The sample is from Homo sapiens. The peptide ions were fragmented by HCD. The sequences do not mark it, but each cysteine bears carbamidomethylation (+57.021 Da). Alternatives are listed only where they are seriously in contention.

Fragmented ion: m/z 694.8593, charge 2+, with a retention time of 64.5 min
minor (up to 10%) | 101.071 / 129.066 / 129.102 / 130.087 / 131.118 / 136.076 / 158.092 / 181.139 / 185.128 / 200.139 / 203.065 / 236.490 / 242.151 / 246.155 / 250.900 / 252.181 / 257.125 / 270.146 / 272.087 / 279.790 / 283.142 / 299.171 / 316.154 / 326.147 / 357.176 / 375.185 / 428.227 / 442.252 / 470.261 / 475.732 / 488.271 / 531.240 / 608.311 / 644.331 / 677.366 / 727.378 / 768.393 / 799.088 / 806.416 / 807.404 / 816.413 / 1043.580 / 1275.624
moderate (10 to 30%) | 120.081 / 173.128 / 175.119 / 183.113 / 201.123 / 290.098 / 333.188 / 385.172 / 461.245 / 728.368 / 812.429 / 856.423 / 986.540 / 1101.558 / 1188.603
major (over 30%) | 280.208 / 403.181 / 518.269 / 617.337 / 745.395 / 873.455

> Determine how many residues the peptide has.
The peptide is 14 residues long.

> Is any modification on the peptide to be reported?
Modifications to report: none.

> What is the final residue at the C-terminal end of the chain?
It is arginine (R).

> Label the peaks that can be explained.
101.071,imm. Q
129.066,int GA
158.092,y1-NH3
173.128,a2
175.119,y1
183.113,b2-H2O
201.123,b2
203.065,int SD
242.151,int LQ
246.155,y2
257.125,int QQ
270.146,b3-H2O
272.087,int SSD-H2O
290.098,int SSD
333.188,y3
357.176,int DLQ
375.185,a4
385.172,b4-H2O
403.181,b4
428.227,y9-H2O++
461.245,y5
518.269,y6
617.337,y7
644.331,b6
727.378,y8-H2O
728.368,y8-NH3
745.395,y8
856.423,y9-NH3
873.455,y9
986.540,y10
1101.558,y11
1188.603,y12
1275.624,y13

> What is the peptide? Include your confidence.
{"LSSDLQQVGGASAR": 0.99}